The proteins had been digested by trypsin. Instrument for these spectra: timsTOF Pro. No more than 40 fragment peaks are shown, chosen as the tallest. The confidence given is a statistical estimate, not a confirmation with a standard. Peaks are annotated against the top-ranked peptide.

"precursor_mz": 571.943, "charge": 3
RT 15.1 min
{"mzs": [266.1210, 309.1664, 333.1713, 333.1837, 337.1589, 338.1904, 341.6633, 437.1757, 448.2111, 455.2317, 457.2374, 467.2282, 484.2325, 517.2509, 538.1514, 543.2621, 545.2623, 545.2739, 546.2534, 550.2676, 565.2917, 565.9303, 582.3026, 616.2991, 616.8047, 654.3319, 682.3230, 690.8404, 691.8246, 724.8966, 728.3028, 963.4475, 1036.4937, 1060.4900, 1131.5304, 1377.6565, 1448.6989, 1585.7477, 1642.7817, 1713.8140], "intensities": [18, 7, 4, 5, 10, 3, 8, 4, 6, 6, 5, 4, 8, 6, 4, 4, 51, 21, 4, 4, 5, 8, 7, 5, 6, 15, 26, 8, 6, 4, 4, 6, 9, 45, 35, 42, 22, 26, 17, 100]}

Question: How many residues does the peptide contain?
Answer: It contains 17 residues.

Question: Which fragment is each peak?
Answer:
- b3, 266.1210
- a4, 309.1664
- y3, 333.1837
- b4, 337.1589
- y6++, 341.6633
- internal-HPDS, 437.1757
- y4, 448.2111
- b5, 484.2325
- y5, 545.2623
- b6-H2O, 565.2917
- parent-H2O+++, 565.9303
- b7, 654.3319
- y6, 682.3230
- y9, 963.4475
- y10, 1060.4900
- y11, 1131.5304
- y13, 1377.6565
- y14, 1448.6989
- y15, 1585.7477
- y16, 1642.7817
- parent, 1713.8140

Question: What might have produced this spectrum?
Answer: AGHAFVAPSGHHPDSAR
Conf.: 99%

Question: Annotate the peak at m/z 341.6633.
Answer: Identity of m/z 341.6633: y6++ - the last 6 residues (HPDSAR), charge 2+.